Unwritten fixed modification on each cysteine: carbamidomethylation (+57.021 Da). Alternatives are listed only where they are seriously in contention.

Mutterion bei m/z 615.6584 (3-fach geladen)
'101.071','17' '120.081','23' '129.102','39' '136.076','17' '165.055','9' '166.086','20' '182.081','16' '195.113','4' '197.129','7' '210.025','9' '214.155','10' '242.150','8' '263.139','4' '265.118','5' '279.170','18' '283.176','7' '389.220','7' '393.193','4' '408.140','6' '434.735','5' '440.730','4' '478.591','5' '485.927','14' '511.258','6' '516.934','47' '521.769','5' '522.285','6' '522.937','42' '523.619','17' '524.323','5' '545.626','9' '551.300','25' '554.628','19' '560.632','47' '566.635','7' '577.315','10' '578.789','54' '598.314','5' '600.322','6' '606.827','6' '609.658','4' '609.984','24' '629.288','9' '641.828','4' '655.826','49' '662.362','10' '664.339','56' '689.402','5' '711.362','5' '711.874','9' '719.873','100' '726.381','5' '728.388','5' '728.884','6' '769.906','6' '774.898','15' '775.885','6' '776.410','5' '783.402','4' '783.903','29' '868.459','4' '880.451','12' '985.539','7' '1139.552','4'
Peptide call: DREIDRGSLNPGKQLF (firm, 99%)
Molecular formula: C79H129N25O26
Mass error: -0.4 ppm
Intensity explained: 46%
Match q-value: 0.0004
Precursor neutral mass: 1843.953 Da
Order taken from the database: R2-D5, R6-L9, P11-G12
Matched peaks: 101.071 imm. Q, 120.081 imm. F, 166.086 y1, 214.155 internal QL-28, 242.150 internal QL, 279.170 y2, 283.176 internal PGK, 389.220 y3-18, 521.769 b9^2, 522.285 y10-17^2, 524.323 internal PGKQL, 577.315 y15^3, 578.789 b10^2, 609.658 precursor-18^3, 609.984 precursor-17^3, 629.288 b5, 655.826 b12^2, 689.402 y6, 711.362 b13-17^2, 719.873 b13^2, 774.898 b14-18^2, 783.903 b14^2, 985.539 y9-18, 1139.552 b10-17

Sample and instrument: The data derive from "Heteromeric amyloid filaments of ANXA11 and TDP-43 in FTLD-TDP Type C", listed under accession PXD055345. Sample species: Homo sapiens. Sample details: material: prefrontal cortex, sarkosyl-insoluble filament extract; clinical group: FTLD-TDP type C; extract: sarkosyl-insoluble, chymotrypsin digest; fraction: 3. The peptides result from digestion with chymotrypsin. The instrument was Q Exactive Plus, and the fragmentation method was HCD.